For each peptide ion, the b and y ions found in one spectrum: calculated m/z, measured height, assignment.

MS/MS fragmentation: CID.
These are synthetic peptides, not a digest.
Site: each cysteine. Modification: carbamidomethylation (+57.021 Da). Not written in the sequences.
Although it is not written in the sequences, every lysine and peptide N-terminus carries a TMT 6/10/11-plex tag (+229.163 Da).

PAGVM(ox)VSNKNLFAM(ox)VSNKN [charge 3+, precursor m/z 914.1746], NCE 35
691.39 : 0.027 = y4
736.92 : 0.027 = b10++
790.46 : 0.027 = y5
793.46 : 0.054 = b11++
866.99 : 0.081 = b12++
870.50 : 0.108 = y11++
887.49 : 1.000 = b7
902.51 : 0.054 = b13++
971.04 : 0.027 = y13++
1094.09 : 0.027 = y15++

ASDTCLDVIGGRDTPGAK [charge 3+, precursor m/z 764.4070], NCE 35
301.21 : 0.040 = b1
376.28 : 0.150 = y1
388.24 : 0.020 = b2
447.31 : 0.040 = y2
487.29 : 0.040 = y7++
503.27 : 0.280 = b3
504.33 : 0.120 = y3
515.80 : 0.030 = y8++
544.31 : 0.070 = y9++
600.85 : 0.070 = y10++
601.39 : 0.210 = y4
604.31 : 0.040 = b4
650.38 : 1.000 = y11++
702.43 : 0.230 = y5
707.90 : 0.090 = y12++
737.88 : 0.240 = b12++
795.39 : 0.300 = b13++
817.46 : 0.060 = y6
844.45 : 0.040 = y14++
845.92 : 0.060 = b14++
877.43 : 0.050 = b6
894.98 : 0.390 = y15++
922.95 : 0.030 = b16++
952.49 : 0.030 = y16++
958.47 : 0.080 = b17++
973.56 : 0.020 = y7
992.46 : 0.370 = b7
996.01 : 0.090 = y17++
1030.58 : 0.020 = y8
1087.61 : 0.030 = y9
1091.52 : 0.050 = b8
1200.69 : 0.020 = y10
1204.61 : 0.030 = b9
1299.76 : 0.030 = y11

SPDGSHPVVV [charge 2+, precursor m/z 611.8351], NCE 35
217.15 : 0.010 = y2
317.20 : 0.010 = b1
405.70 : 0.110 = b6++
413.28 : 0.120 = y4
414.26 : 0.030 = b2
454.23 : 0.070 = b7++
503.76 : 0.420 = b8++
529.28 : 0.100 = b3
550.33 : 0.010 = y5
553.30 : 1.000 = b9++
673.34 : 0.040 = b5
694.39 : 0.050 = y7
810.39 : 0.300 = b6

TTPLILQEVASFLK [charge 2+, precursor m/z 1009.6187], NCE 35
331.22 : 0.158 = b1
376.28 : 0.632 = y1
432.27 : 0.448 = b2
489.36 : 0.316 = y2
511.81 : 0.132 = y7++
529.32 : 0.132 = b3
575.84 : 0.053 = y8++
632.38 : 0.158 = y9++
636.43 : 0.316 = y3
642.40 : 0.658 = b4
688.92 : 0.105 = y10++
723.46 : 1.000 = y4
745.46 : 0.053 = y11++
755.49 : 0.737 = b5
793.99 : 0.079 = y12++
794.50 : 0.658 = y5
844.51 : 0.053 = y13++
868.57 : 0.579 = b6
893.57 : 0.658 = y6
996.63 : 0.421 = b7
1022.61 : 0.421 = y7
1125.67 : 0.369 = b8
1150.67 : 0.500 = y8
1224.74 : 0.342 = b9
1263.75 : 0.737 = y9
1295.78 : 0.369 = b10
1376.84 : 0.211 = y10
1382.81 : 0.079 = b11
1489.92 : 0.079 = y11
1529.88 : 0.079 = b12
1586.97 : 0.553 = y12
1642.96 : 0.316 = b13
1688.02 : 0.105 = y13

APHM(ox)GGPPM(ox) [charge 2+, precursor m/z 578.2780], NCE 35
166.05 : 0.020 = y1
263.11 : 0.240 = y2
301.21 : 0.180 = b1
341.68 : 0.090 = b4++
360.16 : 0.990 = y3
370.19 : 0.020 = b5++
398.70 : 0.390 = b6++
417.18 : 0.160 = y4
428.18 : 0.010 = y8++
447.23 : 0.280 = b7++
474.20 : 0.160 = y5
495.76 : 0.380 = b8++
535.32 : 0.640 = b3
621.24 : 0.190 = y6
682.35 : 0.270 = b4
739.38 : 0.160 = b5
758.30 : 0.020 = y7
796.40 : 1.000 = b6
855.35 : 0.170 = y8
893.45 : 0.130 = b7
990.50 : 0.060 = b8

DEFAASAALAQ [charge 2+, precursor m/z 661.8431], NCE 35
218.11 : 0.286 = y2
331.20 : 0.143 = y3
402.23 : 0.143 = y4
473.27 : 0.071 = y5
560.30 : 0.143 = y6
621.31 : 0.143 = b3
631.34 : 0.214 = y7
692.35 : 0.143 = b4
763.38 : 0.286 = b5
850.41 : 0.143 = b6
921.45 : 0.286 = b7
992.49 : 0.500 = b8
1105.57 : 1.000 = b9
1176.61 : 1.000 = b10

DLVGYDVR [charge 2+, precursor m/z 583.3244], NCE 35
175.12 : 0.020 = y1
274.19 : 0.480 = y2
345.20 : 0.030 = b1
458.28 : 0.030 = b2
557.35 : 0.050 = b3
614.37 : 0.020 = b4
708.37 : 0.010 = y6
777.43 : 0.020 = b5
821.45 : 0.030 = y7
892.46 : 1.000 = b6
991.53 : 0.020 = b7

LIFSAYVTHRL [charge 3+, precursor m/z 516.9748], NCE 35
213.13 : 0.027 = y3++
263.66 : 0.162 = y4++
288.20 : 0.108 = y2
313.19 : 0.135 = y5++
343.25 : 0.135 = b1
394.72 : 0.378 = y6++
425.26 : 0.406 = y3
430.24 : 0.406 = y7++
456.34 : 0.135 = b2
473.76 : 1.000 = y8++
526.31 : 1.000 = y4
547.29 : 0.027 = y9++
603.41 : 0.189 = b3
625.38 : 0.729 = y5
631.36 : 0.081 = b9++
690.44 : 0.216 = b4
709.41 : 0.081 = b10++
761.48 : 0.865 = b5
788.44 : 0.243 = y6
859.48 : 0.054 = y7
924.54 : 0.406 = b6
1023.61 : 0.027 = b7

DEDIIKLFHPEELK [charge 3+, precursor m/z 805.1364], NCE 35
345.20 : 0.150 = b1
376.28 : 0.230 = y1
422.75 : 0.020 = y5++
474.24 : 0.050 = b2
489.36 : 0.150 = y2
491.28 : 0.040 = y6++
564.82 : 0.020 = y7++
586.85 : 0.170 = b6++
589.27 : 0.310 = b3
618.40 : 0.150 = y3
621.36 : 0.030 = y8++
643.39 : 0.320 = b7++
702.35 : 0.190 = b4
716.93 : 0.370 = b8++
747.45 : 0.130 = y4
785.46 : 0.820 = b9++
815.43 : 0.050 = b5
833.98 : 0.020 = b10++
844.50 : 1.000 = y5
856.53 : 0.070 = y10++
898.50 : 0.090 = b11++
913.07 : 0.350 = y11++
963.02 : 0.180 = b12++
970.58 : 0.100 = y12++
981.56 : 0.180 = y6
1019.57 : 0.090 = b13++
1035.11 : 0.080 = y13++
1128.63 : 0.500 = y7
1172.69 : 0.020 = b6
1241.71 : 0.030 = y8
1285.78 : 0.030 = b7
1432.85 : 0.060 = b8
1569.90 : 0.020 = b9

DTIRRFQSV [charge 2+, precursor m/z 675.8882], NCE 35
345.20 : 0.130 = b1
436.27 : 0.050 = b5++
446.24 : 0.020 = b2
480.25 : 0.020 = y4
503.79 : 1.000 = y8++
509.80 : 0.020 = b6++
559.33 : 0.040 = b3
573.83 : 0.050 = b7++
617.35 : 0.490 = b8++
636.35 : 0.110 = y5
715.43 : 0.030 = b4
871.53 : 0.010 = b5
905.53 : 0.010 = y7
1006.58 : 0.100 = y8